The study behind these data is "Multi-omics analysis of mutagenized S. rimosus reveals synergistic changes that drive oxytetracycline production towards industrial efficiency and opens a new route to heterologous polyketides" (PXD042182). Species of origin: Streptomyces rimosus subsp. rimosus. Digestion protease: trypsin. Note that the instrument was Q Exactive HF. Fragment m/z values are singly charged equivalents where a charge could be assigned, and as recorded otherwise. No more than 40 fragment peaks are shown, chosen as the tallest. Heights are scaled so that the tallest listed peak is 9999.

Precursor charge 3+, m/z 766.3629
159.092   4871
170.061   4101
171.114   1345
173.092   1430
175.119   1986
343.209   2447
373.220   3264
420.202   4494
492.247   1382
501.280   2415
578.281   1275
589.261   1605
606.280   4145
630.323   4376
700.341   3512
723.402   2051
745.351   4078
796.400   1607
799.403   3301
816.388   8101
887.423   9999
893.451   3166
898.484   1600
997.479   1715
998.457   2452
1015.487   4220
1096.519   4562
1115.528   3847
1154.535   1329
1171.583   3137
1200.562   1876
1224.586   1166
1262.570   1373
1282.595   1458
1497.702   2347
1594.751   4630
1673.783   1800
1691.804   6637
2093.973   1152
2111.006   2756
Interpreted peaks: 175.119 y1 +R, 373.220 y3 +PT, 501.280 y4 +Q, 630.323 y5 +E, 745.351 y6 +D, 816.388 y7 +A, 887.423 y8 +A, 1015.487 y9 +Q, 1200.562 y11 +GQ, 1497.702 y14 +PEA, 1594.751 y15 +P, 1691.804 y16 +P, 2111.006 y21, 606.280 b6, 1154.535 b12, 1282.595 b13 +Q, 997.479 y9-H2O, 998.457 y9-NH3, 1673.783 y16-H2O, 2093.973 y21-NH3, 420.202 internal-PGAGH, 492.247 internal-PPPEA, 159.092 W immonium
Putative IDs:
* WPGAGHPPPEAGQQAADEQPTR (high)
PTMs: none; Formula: C99H145N31O33; Monoisotopic mass: 2296.0621 Da; Intensity explained: 66%; Bonds covered: 14 of 21; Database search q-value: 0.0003; Observed mass: 2296.067 Da; Stretches of unproven order: P2-H6, P9-A11, P20-T21